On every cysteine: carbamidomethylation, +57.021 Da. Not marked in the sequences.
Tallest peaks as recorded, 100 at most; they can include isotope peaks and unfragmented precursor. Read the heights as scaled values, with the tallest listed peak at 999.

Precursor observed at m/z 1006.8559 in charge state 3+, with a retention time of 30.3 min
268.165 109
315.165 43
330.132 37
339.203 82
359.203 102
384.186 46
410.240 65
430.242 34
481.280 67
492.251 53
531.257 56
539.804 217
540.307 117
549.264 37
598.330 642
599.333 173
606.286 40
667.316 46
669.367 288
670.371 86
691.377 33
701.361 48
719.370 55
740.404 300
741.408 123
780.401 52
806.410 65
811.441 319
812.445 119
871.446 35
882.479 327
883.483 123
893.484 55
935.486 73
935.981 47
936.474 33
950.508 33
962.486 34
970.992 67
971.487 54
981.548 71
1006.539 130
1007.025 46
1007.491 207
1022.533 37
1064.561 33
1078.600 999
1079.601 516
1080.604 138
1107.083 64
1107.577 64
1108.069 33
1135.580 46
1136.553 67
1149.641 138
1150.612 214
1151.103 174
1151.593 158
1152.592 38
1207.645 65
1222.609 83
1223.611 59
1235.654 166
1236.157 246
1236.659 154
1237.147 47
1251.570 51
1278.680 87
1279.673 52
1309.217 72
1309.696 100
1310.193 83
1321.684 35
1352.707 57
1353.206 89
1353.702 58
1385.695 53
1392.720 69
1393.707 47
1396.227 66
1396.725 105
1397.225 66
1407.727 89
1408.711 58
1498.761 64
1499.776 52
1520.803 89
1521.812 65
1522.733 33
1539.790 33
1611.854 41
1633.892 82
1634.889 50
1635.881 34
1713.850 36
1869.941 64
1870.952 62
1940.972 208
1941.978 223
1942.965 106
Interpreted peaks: [(359.20, "y3 +PSR"), (430.24, "y4 +A"), (598.33, "y6 +PA"), (669.37, "y7 +A"), (740.40, "y8 +A"), (811.44, "y9 +A"), (882.48, "y10 +A"), (981.55, "y11 +V"), (1078.60, "y12 +P"), (539.80, "y12(2+)"), (1149.64, "y13 +A"), (1278.68, "y14 +E"), (1407.73, "y15 +E"), (1520.80, "y16 +L"), (1633.89, "y17 +I"), (1107.08, "y23(2+)"), (1150.61, "y24(2+) +S"), (1235.65, "y26(2+) +GI"), (1352.71, "y28(2+) +SF"), (1396.23, "y29(2+) +S"), (315.17, "b4"), (549.26, "b6 +SF"), (606.29, "b7 +G"), (719.37, "b8 +I"), (806.41, "b9 +S"), (1385.70, "b15"), (1498.76, "b16 +I"), (1611.85, "b17 +L"), (1869.94, "b19 +EE"), (935.49, "b19(2+)"), (1940.97, "b20 +A"), (970.99, "b20(2+)"), (384.19, "b5-H2O"), (531.26, "b6-H2O"), (701.36, "b8-H2O"), (962.49, "b20-NH3(2+)"), (1321.68, "b29-H2O(2+)"), (691.38, "a8"), (268.17, "int(APV)"), (330.13, "int(EEA)"), (339.20, "int(APVA)"), (410.24, "int(PVAAA)"), (481.28, "int(PVAAAA)"), (540.31, "y12(2+)+i"), (599.33, "y6+i"), (670.37, "y7+i"), (741.41, "y8+i"), (812.45, "y9+i"), (883.48, "y10+i"), (935.98, "b19(2+)+i"), (971.49, "b20(2+)+i"), (1079.60, "y12+i"), (1080.60, "y12+2i"), (1107.58, "y23(2+)+i"), (1108.07, "y23(2+)+2i"), (1151.10, "y24(2+)+i"), (1236.16, "y26(2+)+i"), (1236.66, "y26(2+)+2i"), (1279.67, "y14+i"), (1353.21, "y28(2+)+i"), (1353.70, "y28(2+)+2i"), (1396.73, "y29(2+)+i"), (1397.23, "y29(2+)+2i"), (1499.78, "b16+i"), (1521.81, "y16+i"), (1634.89, "y17+i"), (1635.88, "y17+2i"), (1870.95, "b19+i"), (1941.98, "b20+i"), (1942.97, "b20+2i")]
Likeliest peptide: GAVSSFGISGTNAHVILEEAPVAAAAPAAPSR (confident)
Modified residues: none
Formula: C132H212N38O43
Theoretical neutral mass: 3017.5570 Da
Cleavages seen: 20 of 31
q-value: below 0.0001
Protein's organism: Myxococcus xanthus
Measured neutral mass: 3017.546 Da

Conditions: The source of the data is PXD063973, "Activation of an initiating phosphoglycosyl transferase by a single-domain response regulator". In terms of species, the sample is from Myxococcus xanthus DK 1622. The sample: strain: DK1622 background; material: cells. Proteins were subjected to digestion with trypsin. Fragmentation: HCD; instrument: Orbitrap Exploris 480.